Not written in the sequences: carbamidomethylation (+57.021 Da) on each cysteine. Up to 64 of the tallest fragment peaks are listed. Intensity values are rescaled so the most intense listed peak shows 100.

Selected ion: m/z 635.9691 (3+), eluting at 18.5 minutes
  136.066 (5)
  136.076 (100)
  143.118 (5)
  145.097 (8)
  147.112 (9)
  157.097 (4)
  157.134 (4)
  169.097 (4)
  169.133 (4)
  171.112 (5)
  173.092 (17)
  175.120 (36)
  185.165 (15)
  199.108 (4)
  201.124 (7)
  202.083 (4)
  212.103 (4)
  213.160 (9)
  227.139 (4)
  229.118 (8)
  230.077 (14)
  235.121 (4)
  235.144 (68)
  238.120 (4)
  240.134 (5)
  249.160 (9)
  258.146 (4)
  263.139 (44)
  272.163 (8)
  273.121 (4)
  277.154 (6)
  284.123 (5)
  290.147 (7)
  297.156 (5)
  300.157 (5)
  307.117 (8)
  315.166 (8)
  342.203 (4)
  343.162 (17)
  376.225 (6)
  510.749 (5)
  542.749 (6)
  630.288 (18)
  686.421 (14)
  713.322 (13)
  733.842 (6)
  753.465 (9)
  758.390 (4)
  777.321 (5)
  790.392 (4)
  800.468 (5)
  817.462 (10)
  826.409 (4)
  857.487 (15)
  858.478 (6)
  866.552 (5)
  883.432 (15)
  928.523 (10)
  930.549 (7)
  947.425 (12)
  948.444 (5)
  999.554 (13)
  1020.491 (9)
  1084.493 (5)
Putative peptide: VYLVEAM[+15.9949]HGIM[+15.9949]PNEDR
Confidence: 99%
Lower-ranked matches: none
Chemical formula: C81H128N22O27S2; Calculated monoisotopic mass: 1904.8761 Da; Error: +4.9 ppm; Matched intensity: 62%; Backbone bonds with an ion: 8 of 15; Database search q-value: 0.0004; Protein match: Putative Mercuric reductase (NITMOv2_1011, A0A0K2G917); Residues: 232-247; Organism: Nitrospira moscoviensis; Neutral mass: 1904.885 Da; Order taken from the database: V1-Y2, V4-M7, G9-I10, P12-E14
Marked peaks:
  136.066 (5) [?]
  136.076 (100) [imm. Y]
  143.118 (5) [internal GI-CO]
  145.097 (8) [?]
  147.112 (9) [?]
  157.097 (4) [?]
  157.134 (4) [?]
  169.097 (4) [?]
  169.133 (4) [?]
  171.112 (5) [internal GI]
  173.092 (17) [?]
  175.120 (36) [y1+]
  185.165 (15) [internal LV-CO]
  199.108 (4) [?]
  201.124 (7) [internal VE-CO]
  202.083 (4) [?]
  212.103 (4) [internal PN]
  213.160 (9) [internal LV]
  227.139 (4) [?]
  229.118 (8) [internal VE]
  230.077 (14) [?]
  235.121 (4) [?]
  235.144 (68) [a2+]
  238.120 (4) [?]
  240.134 (5) [?]
  249.160 (9) [internal YL-CO]
  258.146 (4) [?]
  263.139 (44) [b2+]
  272.163 (8) [?]
  273.121 (4) [y2-NH3+]
  277.154 (6) [internal YL]
  284.123 (5) [?]
  290.147 (7) [y2+]
  297.156 (5) [?]
  300.157 (5) [internal VEA]
  307.117 (8) [?]
  315.166 (8) [?]
  342.203 (4) [internal LVE]
  343.162 (17) [?]
  376.225 (6) [b3+]
  510.749 (5) [y9-CH4SO++]
  542.749 (6) [y9++]
  630.288 (18) [y5+]
  686.421 (14) [?]
  713.322 (13) [y6-CH4SO+]
  733.842 (6) [?]
  753.465 (9) [?]
  758.390 (4) [?]
  777.321 (5) [y6+]
  790.392 (4) [?]
  800.468 (5) [?]
  817.462 (10) [?]
  826.409 (4) [y7-CH4SO+]
  857.487 (15) [?]
  858.478 (6) [?]
  866.552 (5) [?]
  883.432 (15) [y8-CH4SO+]
  928.523 (10) [?]
  930.549 (7) [?]
  947.425 (12) [y8+]
  948.444 (5) [?]
  999.554 (13) [?]
  1020.491 (9) [y9-CH4SO+]
  1084.493 (5) [y9+]

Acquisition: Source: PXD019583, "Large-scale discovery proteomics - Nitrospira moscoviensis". Sample origin: Nitrospira moscoviensis. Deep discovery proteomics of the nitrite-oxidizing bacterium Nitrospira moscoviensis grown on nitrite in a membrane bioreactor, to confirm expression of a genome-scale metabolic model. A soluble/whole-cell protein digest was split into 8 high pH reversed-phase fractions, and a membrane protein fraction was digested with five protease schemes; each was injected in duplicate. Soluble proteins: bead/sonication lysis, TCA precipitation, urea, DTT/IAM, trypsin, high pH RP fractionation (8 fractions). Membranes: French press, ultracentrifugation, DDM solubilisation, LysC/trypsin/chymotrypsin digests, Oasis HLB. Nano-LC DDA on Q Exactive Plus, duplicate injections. The proteins were cleaved with trypsin.